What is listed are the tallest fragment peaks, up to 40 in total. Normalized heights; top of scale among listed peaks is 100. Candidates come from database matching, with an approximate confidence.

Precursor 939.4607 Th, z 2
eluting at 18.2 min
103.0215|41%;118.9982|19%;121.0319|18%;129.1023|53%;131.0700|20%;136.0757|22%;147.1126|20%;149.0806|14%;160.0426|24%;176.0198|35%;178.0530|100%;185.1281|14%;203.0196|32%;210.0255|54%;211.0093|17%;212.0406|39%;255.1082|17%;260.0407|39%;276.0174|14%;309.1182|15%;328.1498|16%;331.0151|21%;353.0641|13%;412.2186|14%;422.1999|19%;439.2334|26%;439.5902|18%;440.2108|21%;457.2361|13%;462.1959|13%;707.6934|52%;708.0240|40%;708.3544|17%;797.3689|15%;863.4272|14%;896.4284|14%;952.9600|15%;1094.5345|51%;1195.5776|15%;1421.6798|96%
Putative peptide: LANGTPETPTVEADAYTK
Confidence in the match: high, 90%
Modifications: none
Calculated monoisotopic mass: 1876.9054 Da
Precursor mass error: +0.8 ppm
Intensity explained: 35%
Bonds covered: 7 of 17
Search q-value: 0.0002
From protein: Meiosis-specific coiled-coil domain-containing protein MEIOC (Meioc, A2AG06)
Location: 358-375
Organism: Mus musculus
Stretches of unproven order: L1-A2, N3-T5, P6-E7, P9-T10, E12-T17
Fragment assignments: y1-H2O at 129.1023, immonium Y at 136.0757, y1 at 147.1126, b2 at 185.1281, TPE internal at 328.1498, b5-H2O at 439.2334, b5-NH3 at 440.2108, b5 at 457.2361, y7 at 797.3689, b9-H2O at 863.4272, y8 at 896.4284, y10 at 1094.5345, y11 at 1195.5776, y13 at 1421.6798

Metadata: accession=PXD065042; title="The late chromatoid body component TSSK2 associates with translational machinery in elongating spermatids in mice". Source organism: Mus musculus. Recorded for this sample: strain: C57BL/6; material: testis lysate; treatment: anti-TSSK2 immunoprecipitation; extract: co-immunoprecipitation on Protein G beads. Proteins were subjected to digestion with trypsin. Tandem mass spectra were obtained on Q Exactive HF by means of HCD fragmentation.